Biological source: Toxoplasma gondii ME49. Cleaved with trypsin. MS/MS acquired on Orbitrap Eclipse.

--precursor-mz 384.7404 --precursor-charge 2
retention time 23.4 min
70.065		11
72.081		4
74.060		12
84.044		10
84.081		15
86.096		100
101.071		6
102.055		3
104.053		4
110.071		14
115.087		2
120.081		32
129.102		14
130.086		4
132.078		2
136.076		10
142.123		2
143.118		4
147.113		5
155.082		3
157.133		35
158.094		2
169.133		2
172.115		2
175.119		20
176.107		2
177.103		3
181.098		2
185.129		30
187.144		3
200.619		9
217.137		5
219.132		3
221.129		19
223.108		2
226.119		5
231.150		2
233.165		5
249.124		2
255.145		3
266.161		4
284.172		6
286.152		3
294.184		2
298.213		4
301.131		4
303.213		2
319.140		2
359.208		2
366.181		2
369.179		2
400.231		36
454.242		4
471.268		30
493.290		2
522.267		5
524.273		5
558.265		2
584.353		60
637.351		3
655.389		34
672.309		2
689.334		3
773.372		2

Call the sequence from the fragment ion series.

Precursor at m/z 384.7404 and 2+, hence neutral mass 767.466 Da.

y ladder, read from the C-terminal end, beginning with water plus a proton (19.018):
y1 175.119: +156.101 = R
y3 400.231: +225.112 = a gap that may be P + Q (this step gives no order)
y4 471.268: +71.037 = A
y5 584.353: +113.085 = L/I
y6 655.389: +71.036 = A
Last y -> MH+ (whole peptide): 113.08 = L/I

In the b series, reading runs from the N-terminus and begins at a proton (1.007):
b2 185.129: +184.122 = a gap that may be A + L/I (this step gives no order)
b3 298.213: +113.084 = L/I

So far the sequence reads LALA<225.112>R, with masses in place of the unread parts. L stands for leucine or isoleucine, which have the same mass.

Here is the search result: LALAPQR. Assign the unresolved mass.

225.112: PQ, 225.111 by calculation
Whole peptide: calculated 767.465 Da, measured 767.466.

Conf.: 99%
Peak assignments: 70.07 = P immonium, 84.04 = Q-17 immonium, 86.10 = L/I immonium, 101.07 = Q immonium, 157.13 = a2, 158.09 = y1-17, 175.12 = y1, 185.13 = b2, 226.12 = PQ internal, 286.15 = y2-17, 298.21 = b3, 400.23 = y3, 454.24 = y4-17, 471.27 = y4, 584.35 = y5, 655.39 = y6